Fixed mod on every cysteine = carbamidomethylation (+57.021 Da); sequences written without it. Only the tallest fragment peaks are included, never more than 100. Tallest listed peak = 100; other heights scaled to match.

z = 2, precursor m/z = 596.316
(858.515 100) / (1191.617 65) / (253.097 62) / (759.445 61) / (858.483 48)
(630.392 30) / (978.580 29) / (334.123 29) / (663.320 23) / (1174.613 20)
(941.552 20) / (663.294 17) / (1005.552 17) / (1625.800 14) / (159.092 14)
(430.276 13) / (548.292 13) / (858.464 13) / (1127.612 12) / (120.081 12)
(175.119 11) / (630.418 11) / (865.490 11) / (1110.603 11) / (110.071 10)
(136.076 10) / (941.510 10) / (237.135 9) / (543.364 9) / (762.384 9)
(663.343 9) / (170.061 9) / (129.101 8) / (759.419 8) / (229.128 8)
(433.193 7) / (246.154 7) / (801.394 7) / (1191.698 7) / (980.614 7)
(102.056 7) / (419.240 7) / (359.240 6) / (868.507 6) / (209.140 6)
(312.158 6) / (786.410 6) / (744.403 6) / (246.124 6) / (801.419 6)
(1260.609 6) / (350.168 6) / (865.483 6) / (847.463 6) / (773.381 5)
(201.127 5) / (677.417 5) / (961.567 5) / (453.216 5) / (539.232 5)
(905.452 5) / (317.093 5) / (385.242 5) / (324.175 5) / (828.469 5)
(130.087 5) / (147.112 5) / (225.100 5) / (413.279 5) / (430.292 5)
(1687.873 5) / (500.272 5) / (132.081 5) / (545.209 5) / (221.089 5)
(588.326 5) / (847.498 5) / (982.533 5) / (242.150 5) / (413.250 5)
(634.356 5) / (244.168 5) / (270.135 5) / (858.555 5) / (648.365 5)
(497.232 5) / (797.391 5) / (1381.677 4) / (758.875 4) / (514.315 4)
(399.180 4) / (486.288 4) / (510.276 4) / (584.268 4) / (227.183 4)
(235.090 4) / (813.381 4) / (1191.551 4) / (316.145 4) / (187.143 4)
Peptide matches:
* WM(ox)VESLAIAR (99%)
Modified residues: oxidation on M2
Calculated monoisotopic mass: 1190.6118 Da
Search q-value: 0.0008
Ion assignments: 175.119 = y(1), 246.154 = y(2), 359.240 = y(3), 430.276 = y(4), 543.364 = y(5), 630.392 = y(6), 759.445 = y(7), 858.515 = y(8), 1005.552 = y(9), 334.123 = b(2), 433.193 = b(3), 229.128 = y(2)-NH3, 413.250 = y(4)-NH3, 1191.617 = parent, 102.056 = imm(E), 159.092 = imm(W)

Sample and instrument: The specimen is from Schistosoma haematobium. Adult/egg ES from 72 h serum-free Basch culture, tegument by freeze/thaw/vortex, SEA by urea/SDS lysis; OFFGEL fractionation (24 fractions) or in-solution trypsin digest; C18 nanoLC, TripleTOF 5600 DDA (IDA, top 20). Digestion enzyme: trypsin. MS/MS acquired on TripleTOF 5600.